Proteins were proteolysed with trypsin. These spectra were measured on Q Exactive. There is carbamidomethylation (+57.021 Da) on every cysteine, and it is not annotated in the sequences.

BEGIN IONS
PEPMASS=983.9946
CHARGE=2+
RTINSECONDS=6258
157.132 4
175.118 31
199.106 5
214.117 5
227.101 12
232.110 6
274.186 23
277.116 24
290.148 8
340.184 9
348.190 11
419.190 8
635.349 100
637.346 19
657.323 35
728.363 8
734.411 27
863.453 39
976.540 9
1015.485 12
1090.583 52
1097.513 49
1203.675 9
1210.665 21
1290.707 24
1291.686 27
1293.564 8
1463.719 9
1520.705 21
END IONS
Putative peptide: ALYVGGLYDTWAPGGGDVR
ID confidence: low, 45%
Next best: AIYVGGLYDTWAPGGGDVR (low, 45%)
The I/L forms fit the peaks equally well.
Neutral mass: 1965.975 Da
Peak assignments for the first candidate:
175.118 → y1
274.186 → y2
657.323 → y7
728.363 → y8
1015.485 → y10
1293.564 → y12
1520.705 → y15
348.190 → b3
157.132 → a2
214.117 → internal VGG